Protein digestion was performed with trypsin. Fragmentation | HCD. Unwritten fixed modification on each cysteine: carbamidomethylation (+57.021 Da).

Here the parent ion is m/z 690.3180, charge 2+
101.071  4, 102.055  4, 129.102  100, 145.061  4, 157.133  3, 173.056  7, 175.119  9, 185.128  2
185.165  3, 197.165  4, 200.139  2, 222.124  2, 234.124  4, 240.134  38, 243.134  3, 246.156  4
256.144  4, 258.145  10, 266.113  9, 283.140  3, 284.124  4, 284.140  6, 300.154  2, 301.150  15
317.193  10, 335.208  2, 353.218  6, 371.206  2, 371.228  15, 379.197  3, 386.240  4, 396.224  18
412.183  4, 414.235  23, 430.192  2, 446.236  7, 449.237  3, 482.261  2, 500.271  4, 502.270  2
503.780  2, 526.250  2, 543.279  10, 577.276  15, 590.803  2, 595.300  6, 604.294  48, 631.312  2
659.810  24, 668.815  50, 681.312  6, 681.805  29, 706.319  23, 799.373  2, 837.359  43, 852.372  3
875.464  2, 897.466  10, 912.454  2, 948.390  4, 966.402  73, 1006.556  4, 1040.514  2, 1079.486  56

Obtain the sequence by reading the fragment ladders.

From precursor m/z 690.3180 and charge 2+, the neutral mass comes to 1378.621 Da.

From a start of water plus a proton (19.018), the y ions read from the C-terminal end:
y1 175.119: +156.101 = R
y2 246.156: +71.037 = A
y3 317.193: +71.037 = A
y4 446.236: +129.043 = E
y5 577.276: +131.040 = M
y6 706.319: +129.043 = E
y7 837.359: +131.040 = M
y8 966.402: +129.043 = E
y9 1079.486: +113.084 = L/I
Step from the final y ion to the whole peptide (MH+): 300.14 = a stretch of undetermined residues

The b series is read from the N-terminus and starts from a proton (1.007):
b 173.056: +172.049 = a gap (could be D + G, in either order)
b 301.150: +128.094 = K
b 414.235: +113.085 = L/I
b 543.279: +129.044 = E

These singly charged ions give only part of the sequence: (172.049 Da)KLEMEMEAAR. I and L are not distinguished.

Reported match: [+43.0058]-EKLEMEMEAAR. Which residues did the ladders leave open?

The gap of 172.049 is [+43.0058]-E, calculated 172.048.
Total: 1378.622 Da calculated, 1378.621 Da from the precursor.

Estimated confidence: very strong
Peak annotations:
immonium E 102.06
a1 145.06
b1 173.06
y1 175.12
internal-LE 243.13
y2 246.16
b2-H2O 283.14
b2-NH3 284.12
b2 301.15
y3 317.19
internal-KLE-H2O 353.22
internal-KLE 371.23
a3 386.24
b3-H2O 396.22
b3 414.24
y4 446.24
internal-KLEM 502.27
b4-NH3 526.25
b4 543.28
y5 577.28
y10++ 604.29
precursor-H2O++ 681.31
precursor-NH3++ 681.81
y6 706.32
y7 837.36
y8-H2O 948.39
y8 966.40
y9 1079.49